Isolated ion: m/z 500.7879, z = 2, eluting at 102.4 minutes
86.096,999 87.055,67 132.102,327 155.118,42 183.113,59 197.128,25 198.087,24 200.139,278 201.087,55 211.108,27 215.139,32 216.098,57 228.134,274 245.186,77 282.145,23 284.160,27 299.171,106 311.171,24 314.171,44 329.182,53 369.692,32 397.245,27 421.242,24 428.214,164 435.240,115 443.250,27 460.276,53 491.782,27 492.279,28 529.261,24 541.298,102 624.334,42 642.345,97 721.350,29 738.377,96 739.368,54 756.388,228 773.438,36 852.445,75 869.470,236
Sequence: NLAEITNLL - high, 99%
Chemical formula: C44H77N11O15
Precursor error: +1.2 ppm
Share of listed intensity explained: 91%
Bonds covered: 7 of 8
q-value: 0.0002
Neutral mass: 999.561 Da
Residues the ladder does not order: N1-L2
Fragment annotation: 86.10 immonium L/I | 87.06 a1 | 132.10 y1 | 197.13 int IT-H2O | 198.09 int TN-H2O | 200.14 a2 | 201.09 int AE | 211.11 b2-NH3 | 215.14 int IT | 216.10 int TN | 228.13 b2 | 245.19 y2 | 282.15 b3-NH3 | 299.17 b3 | 311.17 int ITN-H2O | 314.17 int LAE | 329.18 int ITN | 428.21 b4 | 443.25 y4-NH3 | 460.28 y4 | 491.78 precursor-H2O++ | 492.28 precursor-H2O++ isotope | 541.30 b5 | 624.33 b6-H2O | 642.35 b6 | 738.38 b7-H2O | 739.37 b7-NH3 | 756.39 b7 | 773.44 y7 | 852.45 b8-NH3 | 869.47 b8

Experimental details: In terms of species, the sample is from Homo sapiens. Sample conditions: run type: fraction series; strain: SK-N-MC expressing HLA-A*02:01; material: cells; health: Ewing sarcoma; treatment: interferon gamma; dose: 100 IU/mL; time: 24 h; extract: HLA class I peptides (bb7.2 immunoprecipitation); fraction: 5. Measurement was carried out with no protease digestion. MS/MS on Orbitrap Fusion, fragmentation by HCD.